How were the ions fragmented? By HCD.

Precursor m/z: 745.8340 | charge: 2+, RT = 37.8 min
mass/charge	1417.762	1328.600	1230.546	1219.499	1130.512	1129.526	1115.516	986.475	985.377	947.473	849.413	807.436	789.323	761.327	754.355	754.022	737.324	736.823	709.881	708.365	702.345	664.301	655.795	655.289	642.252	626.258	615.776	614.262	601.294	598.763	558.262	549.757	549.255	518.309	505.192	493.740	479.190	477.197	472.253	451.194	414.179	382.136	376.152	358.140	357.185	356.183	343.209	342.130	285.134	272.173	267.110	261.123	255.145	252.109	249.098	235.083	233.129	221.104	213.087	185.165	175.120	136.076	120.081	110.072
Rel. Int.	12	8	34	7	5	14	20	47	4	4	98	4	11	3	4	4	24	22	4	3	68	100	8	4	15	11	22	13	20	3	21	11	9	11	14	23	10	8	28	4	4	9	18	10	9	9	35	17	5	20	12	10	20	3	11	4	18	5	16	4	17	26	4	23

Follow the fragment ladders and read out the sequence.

For precursor m/z 745.8340 and charge 2+: neutral mass 1489.653 Da.

y fragments, read from the C-terminus, starting with one water and one proton (19.018):
y1 175.120: +156.102 = R
y2 272.173: +97.053 = P
y3 343.209: +71.036 = A
y4 472.253: +129.044 = E
y5 601.294: +129.041 = E
y6 702.345: +101.051 = T
y7 849.413: +147.068 = F
y8 986.475: +137.062 = H
y9 1115.516: +129.041 = E
y10 1230.546: +115.030 = D
MH+ - last y ion: 260.11 = a gap that fits L/I + M(+15.99), or P + Y (order open)

b ladder as read from the N-terminus, with a proton (1.007) as the base:
b2 261.123: +260.116 = a gap that fits L/I + M(+15.99), or P + Y (order open)
b3 376.152: +115.029 = D
b4 505.192: +129.040 = E
b5 642.252: +137.060 = H
b6 789.323: +147.071 = F
b 1219.499: +430.176 = residues not identified by this step
Delta (MH+ - H2O - last b): 253.15 = a gap that fits P + R (order open)

Putting the steps together: [gap 260.116]DEHFTEEAPR. This is not a full sequence.

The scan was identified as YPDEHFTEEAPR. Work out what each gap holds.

260.116: YP, 260.116 by calculation
The whole peptide comes to 1489.647 Da, against 1489.653 measured.

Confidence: confident
Annotated peaks:
664.301 y11^2
849.413 y7
702.345 y6
986.475 y8
343.209 y3
1230.546 y10
472.253 y4
136.076 imm Y
737.324 p-NH3^2
110.072 imm H
493.740 y8^2
736.823 p-H2O^2
615.776 y10^2
558.262 y9^2
255.145 y2-NH3
272.173 y2
1115.516 y9
601.294 y5
233.129 a2
376.152 b3
175.120 y1
342.130 internal-PDE
213.087 internal-PD
642.252 b5
505.192 b4
614.262 a5
267.110 internal-EH
789.323 b6
549.757 y9-H2O^2 isotope
249.098 internal-EH-H2O
626.258 internal-PDEHF
261.123 b2
479.190 internal-PDEH
358.140 b3-H2O
549.255 y9-H2O^2
382.136 internal-DEH
655.795 y11-NH3^2
477.197 a4
1219.499 b10
285.134 internal-HF
655.289 y11-H2O^2
414.179 internal-EHF
120.081 imm F
761.327 a6